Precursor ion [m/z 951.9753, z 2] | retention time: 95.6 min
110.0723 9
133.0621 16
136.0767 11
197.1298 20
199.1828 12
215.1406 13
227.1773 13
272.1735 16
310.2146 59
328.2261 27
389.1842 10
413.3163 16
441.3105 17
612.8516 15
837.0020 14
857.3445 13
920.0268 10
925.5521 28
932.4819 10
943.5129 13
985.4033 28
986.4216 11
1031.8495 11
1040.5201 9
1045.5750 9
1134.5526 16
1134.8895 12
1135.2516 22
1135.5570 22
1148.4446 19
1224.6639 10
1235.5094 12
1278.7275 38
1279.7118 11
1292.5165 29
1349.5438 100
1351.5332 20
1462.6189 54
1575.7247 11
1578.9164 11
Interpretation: ITLIIGGSYGAGNYGMCGR
Confidence: strong, 90%
Modified residues: none; Mass error: +12.2 ppm; Order taken from the database: I1-T2, S8-Y9, G10-A11, G12-R19
Marked peaks:
immonium Y	136.0767
b2-H2O	197.1298
internal LI-CO	199.1828
b2	215.1406
internal LI	227.1773
b3-H2O	310.2146
b3	328.2261
a4	413.3163
b4	441.3105
y8	857.3445
y10	985.4033
y12	1235.5094
y13	1292.5165
y14	1349.5438
y15	1462.6189
y16	1575.7247

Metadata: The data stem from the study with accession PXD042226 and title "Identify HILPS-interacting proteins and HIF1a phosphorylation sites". Material from Homo sapiens was analysed. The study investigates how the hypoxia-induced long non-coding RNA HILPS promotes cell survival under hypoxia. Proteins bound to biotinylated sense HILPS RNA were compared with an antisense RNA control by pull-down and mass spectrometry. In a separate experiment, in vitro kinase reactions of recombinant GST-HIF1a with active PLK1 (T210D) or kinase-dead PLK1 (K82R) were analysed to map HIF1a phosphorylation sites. Sample conditions: material: RNA pull-down eluate; treatment: bait: biotinylated antisense HILPS RNA (control). Proteins were digested with trypsin. Instrument: Q Exactive, HCD.